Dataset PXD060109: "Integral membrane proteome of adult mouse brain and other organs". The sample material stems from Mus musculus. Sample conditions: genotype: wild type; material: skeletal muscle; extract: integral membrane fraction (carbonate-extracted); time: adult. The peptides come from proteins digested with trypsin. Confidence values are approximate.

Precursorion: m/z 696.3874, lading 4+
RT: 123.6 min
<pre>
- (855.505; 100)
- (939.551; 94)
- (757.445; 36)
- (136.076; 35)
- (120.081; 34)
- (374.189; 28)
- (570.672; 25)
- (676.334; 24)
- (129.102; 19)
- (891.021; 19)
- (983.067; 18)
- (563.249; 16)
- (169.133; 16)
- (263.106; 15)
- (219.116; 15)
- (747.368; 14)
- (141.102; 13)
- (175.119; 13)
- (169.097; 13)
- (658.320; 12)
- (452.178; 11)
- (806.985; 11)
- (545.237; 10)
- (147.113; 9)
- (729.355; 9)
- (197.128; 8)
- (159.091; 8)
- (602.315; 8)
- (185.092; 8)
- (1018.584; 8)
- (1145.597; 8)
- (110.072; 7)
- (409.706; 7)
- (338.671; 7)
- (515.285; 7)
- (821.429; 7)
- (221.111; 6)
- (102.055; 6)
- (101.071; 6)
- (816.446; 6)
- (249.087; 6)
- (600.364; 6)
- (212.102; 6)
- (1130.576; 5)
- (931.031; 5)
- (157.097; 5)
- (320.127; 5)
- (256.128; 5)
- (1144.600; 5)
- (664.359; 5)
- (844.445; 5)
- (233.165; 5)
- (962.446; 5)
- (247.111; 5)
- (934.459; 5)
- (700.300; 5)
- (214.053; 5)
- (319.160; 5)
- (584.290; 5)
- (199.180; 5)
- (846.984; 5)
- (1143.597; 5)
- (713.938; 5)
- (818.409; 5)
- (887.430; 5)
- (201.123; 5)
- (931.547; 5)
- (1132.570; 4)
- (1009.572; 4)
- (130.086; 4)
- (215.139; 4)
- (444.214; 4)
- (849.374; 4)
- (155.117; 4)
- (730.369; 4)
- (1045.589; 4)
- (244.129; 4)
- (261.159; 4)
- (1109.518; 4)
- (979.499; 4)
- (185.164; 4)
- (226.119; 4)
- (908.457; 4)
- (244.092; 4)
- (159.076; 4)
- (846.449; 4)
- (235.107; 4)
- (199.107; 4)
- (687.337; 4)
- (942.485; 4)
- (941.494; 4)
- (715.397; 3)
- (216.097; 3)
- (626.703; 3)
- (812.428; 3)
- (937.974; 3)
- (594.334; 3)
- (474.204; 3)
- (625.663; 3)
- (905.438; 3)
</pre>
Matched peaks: y1 +R = 175.119, y10 2+ = 600.364, y13 2+ +SNL = 757.445, y14 2+ +V = 806.985, y15 2+ +P = 855.505, y15 3+ = 570.672, y16 2+ +A = 891.021, y17 2+ +P = 939.551, y17 3+ = 626.703, y18 2+ +S = 983.067, y19 2+ +A = 1018.584, b2 +TM(ox) = 249.087, b3 +A = 320.127, b6 +TAA = 563.249, b7 +L = 676.334, b8 +A = 747.368, b9 +A = 818.409, b10 +S = 905.438, y15-NH3 2+ = 846.984, y17-NH3 2+ = 931.031, y19-H2O 2+ = 1009.572, y20-NH3 2+ = 1045.589, b2-CH4SO = 185.092, b3-CH4SO = 256.128, b5-H2O = 474.204, b6-H2O = 545.237, b7-H2O = 658.320, b8-H2O = 729.355, b10-H2O = 887.430, int(PA-CO) = 141.102, int(AS) = 159.076, int(PA) = 169.097, int(PV-CO) = 169.133, int(PV) = 197.128, int(SL) = 201.123, int(LT) = 215.139, int(ATA-H2O) = 226.119, int(ATA) = 244.129, Imm-Q = 101.071
Top candidate: TM(ox)ATAALAASPAPVSNLQVQVLTSLRR, probability 99%
Modified residues: oxidation on M2; Theoretical neutral mass: 2781.5171 Da; Error: +1.2 ppm; Backbone bonds with an ion: 13 of 26; Residues whose order the peaks leave open: T1-M2, T4-A6, S15-L17, Q18-R26